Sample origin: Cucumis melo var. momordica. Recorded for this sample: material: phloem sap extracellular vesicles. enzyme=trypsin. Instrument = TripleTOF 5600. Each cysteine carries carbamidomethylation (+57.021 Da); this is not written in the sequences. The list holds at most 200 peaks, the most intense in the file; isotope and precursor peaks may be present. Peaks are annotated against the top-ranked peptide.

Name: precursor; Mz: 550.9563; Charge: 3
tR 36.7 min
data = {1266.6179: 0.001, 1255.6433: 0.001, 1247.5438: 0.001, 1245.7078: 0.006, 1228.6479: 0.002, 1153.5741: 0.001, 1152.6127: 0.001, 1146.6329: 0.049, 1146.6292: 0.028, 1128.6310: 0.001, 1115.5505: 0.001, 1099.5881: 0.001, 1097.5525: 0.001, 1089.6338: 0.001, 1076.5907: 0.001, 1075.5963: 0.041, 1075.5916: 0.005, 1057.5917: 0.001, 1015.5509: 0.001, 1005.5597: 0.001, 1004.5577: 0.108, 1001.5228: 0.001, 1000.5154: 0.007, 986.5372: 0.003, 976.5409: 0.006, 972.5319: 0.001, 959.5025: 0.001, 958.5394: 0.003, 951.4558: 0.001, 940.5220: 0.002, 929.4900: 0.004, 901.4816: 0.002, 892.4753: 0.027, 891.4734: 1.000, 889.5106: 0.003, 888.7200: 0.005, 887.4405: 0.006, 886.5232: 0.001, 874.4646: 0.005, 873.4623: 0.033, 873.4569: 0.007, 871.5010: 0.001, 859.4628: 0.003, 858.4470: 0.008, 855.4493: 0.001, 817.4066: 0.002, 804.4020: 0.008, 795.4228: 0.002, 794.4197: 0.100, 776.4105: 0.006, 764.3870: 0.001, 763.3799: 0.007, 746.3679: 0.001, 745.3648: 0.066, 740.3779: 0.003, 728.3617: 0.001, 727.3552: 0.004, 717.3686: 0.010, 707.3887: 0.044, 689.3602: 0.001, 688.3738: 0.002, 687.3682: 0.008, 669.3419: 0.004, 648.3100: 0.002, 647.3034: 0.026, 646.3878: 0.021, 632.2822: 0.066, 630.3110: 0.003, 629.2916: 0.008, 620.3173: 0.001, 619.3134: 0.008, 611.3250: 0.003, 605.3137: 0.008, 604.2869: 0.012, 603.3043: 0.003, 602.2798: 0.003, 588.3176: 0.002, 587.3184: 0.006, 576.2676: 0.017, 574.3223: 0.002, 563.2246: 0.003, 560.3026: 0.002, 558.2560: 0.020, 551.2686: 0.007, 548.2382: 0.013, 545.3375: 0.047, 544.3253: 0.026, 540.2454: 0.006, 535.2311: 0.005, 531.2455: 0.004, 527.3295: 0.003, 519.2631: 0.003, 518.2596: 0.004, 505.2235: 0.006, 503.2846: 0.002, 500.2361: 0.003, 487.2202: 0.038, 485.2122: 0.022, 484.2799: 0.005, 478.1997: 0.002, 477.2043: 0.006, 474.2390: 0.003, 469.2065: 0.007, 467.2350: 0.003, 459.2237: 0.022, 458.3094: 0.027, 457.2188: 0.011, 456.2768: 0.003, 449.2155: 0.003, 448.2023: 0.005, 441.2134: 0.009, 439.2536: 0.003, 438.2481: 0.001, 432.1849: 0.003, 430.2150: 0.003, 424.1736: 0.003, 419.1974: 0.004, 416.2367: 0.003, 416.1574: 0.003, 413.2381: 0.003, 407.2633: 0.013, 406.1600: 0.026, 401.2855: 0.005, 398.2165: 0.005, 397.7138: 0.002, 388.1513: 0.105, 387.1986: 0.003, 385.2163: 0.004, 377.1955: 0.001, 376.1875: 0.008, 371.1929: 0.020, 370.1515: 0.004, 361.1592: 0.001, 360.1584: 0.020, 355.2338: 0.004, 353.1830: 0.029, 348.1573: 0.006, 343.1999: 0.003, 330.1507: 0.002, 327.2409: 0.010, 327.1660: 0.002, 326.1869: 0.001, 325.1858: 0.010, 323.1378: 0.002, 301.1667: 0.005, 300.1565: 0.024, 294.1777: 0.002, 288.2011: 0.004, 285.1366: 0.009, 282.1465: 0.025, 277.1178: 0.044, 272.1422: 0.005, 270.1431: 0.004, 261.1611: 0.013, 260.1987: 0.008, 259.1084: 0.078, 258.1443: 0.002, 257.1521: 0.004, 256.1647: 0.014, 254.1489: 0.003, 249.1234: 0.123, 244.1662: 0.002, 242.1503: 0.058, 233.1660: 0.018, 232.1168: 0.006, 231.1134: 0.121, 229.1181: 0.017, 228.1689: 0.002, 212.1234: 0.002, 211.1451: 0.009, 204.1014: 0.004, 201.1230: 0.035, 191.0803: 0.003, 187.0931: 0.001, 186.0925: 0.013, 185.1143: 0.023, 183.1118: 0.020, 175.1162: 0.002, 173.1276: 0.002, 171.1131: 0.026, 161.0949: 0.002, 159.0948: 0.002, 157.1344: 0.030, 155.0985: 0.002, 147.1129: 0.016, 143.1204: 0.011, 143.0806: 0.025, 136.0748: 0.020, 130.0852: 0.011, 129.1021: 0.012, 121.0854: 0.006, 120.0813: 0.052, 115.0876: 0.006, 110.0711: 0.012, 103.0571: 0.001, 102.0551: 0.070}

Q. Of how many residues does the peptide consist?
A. It has 14 residues.

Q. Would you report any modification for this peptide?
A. Nope.

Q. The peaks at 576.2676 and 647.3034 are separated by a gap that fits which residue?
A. The gap is 71.0358, which matches alanine (A), residue mass 71.0371.

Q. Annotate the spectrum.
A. 147.11 = y(1) +K | 260.20 = y(2) +L | 407.26 = y(3) +F | 544.33 = y(4) +H | 707.39 = y(5) +Y | 794.42 = y(6) +S | 397.71 = y(6)^2 | 891.47 = y(7) +P | 1004.56 = y(8) +L | 1075.60 = y(9) +A | 1146.63 = y(10) +A | 1245.71 = y(11) +V | 277.12 = b(2) +EF | 406.16 = b(3) +E | 576.27 = b(5) +VA | 647.30 = b(6) +A | 129.10 = y(1)-H2O | 130.09 = y(1)-NH3 | 776.41 = y(6)-H2O | 873.46 = y(7)-H2O | 986.54 = y(8)-H2O | 1057.59 = y(9)-H2O | 1128.63 = y(10)-H2O | 259.11 = b(2)-H2O | 388.15 = b(3)-H2O | 487.22 = b(4)-H2O | 558.26 = b(5)-H2O | 629.29 = b(6)-H2O | 102.06 = a(1) | 249.12 = a(2) | 619.31 = a(6) | 115.09 = int. AA-CO | 143.08 = int. AA | 171.11 = int. VA | 201.12 = int. EV-CO | 211.15 = int. LP | 229.12 = int. EV | 233.17 = int. FL-CO | 242.15 = int. VAA | 256.16 = int. AAL | 261.16 = int. FL | 282.15 = int. EVA-H2O | 285.14 = int. HF | 300.16 = int. EVA | 348.16 = int. PSY | 355.23 = int. VAAL | 371.19 = int. EVAA | 376.19 = int. FEV | 398.22 = int. HFL | 485.21 = int. PSYH | 535.23 = int. SYHF | 632.28 = int. PSYHF | 745.36 = int. PSYHFL | 110.07 = imm. H | 120.08 = imm. F | 136.07 = imm. Y | 103.06 = a(1)+i | 121.09 = imm. F+i | 620.32 = a(6)+i | 648.31 = b(6)+i | 746.37 = int. PSYHFL+i | 795.42 = y(6)+i | 874.46 = y(7)-H2O+i | 892.48 = y(7)+i | 1005.56 = y(8)+i | 1076.59 = y(9)+i

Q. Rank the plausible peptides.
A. EFEVAALPSYHFLK
Certainty: secure, 99%
Could also be: nothing close

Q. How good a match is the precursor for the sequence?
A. By calculation the m/z is 550.9557, which means an error of +1.0 ppm.

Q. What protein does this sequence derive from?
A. Thioredoxin H1-like isoform X1 (E6C27_scaffold174G00860, A0A5A7U8B7), residues 75 to 88 (not unique: other genes encoding it, 1).

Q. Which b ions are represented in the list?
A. b2, b3, b5 and b6.